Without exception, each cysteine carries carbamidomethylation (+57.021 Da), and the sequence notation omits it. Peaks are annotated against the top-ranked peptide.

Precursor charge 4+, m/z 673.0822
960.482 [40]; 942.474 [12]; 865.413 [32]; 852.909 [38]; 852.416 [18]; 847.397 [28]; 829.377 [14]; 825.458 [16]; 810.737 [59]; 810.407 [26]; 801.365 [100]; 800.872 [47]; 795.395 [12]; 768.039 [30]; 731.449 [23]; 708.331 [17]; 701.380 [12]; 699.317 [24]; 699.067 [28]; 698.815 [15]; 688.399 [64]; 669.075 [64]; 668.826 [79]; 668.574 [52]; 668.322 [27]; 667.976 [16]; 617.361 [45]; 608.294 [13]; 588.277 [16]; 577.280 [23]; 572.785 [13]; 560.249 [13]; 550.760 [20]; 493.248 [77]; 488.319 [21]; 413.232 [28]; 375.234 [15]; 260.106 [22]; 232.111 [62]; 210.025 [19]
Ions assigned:
| m/z | ion |
|---|---|
| 801.37 | y14^2 |
| 668.83 | precursor-NH3^4 |
| 493.25 | y8^2 |
| 669.08 | precursor-NH3^4 iso1 |
| 688.40 | y6 |
| 232.11 | a2 |
| 810.74 | y22^3 |
| 668.57 | precursor-H2O^4 |
| 617.36 | y5 |
| 960.48 | b9 |
| 852.91 | b16^2 |
| 865.41 | y15^2 |
| 768.04 | y21^3 |
| 413.23 | y7^2 |
| 847.40 | b8 |
| 577.28 | y15^3 |
| 260.11 | b2 |
| 488.32 | y4 |
| 550.76 | y9^2 |
| 708.33 | y12^2 |
| 667.98 | b18^3 |
| 825.46 | y7 |
| 375.23 | y3 |
| 560.25 | b5 |
| 795.40 | b15^2 |
| 942.47 | b9-H2O |
Best candidate: CVKGDSLSLKGETVN[Deamidated]DCHAEIISR
Confidence: 95%
Theoretical neutral mass: 2688.2847 Da | Precursor error: +5.6 ppm | Intensity explained: 77% | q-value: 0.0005 | Protein: Double-stranded RNA-specific adenosine deaminase (ADAR, P55265) | Residues: 893-916 | Organism: Homo sapiens | Residues the ladder does not order: C1-V2, G4-D5, S6-S8, G11-E12, T13-N15, I22-R24

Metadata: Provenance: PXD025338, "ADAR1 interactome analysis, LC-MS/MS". The sample under study is from Homo sapiens. Sample details: strain: HEK-293T; material: cells. Digestion: trypsin. Tandem mass spectra were obtained on Q Exactive by means of HCD fragmentation.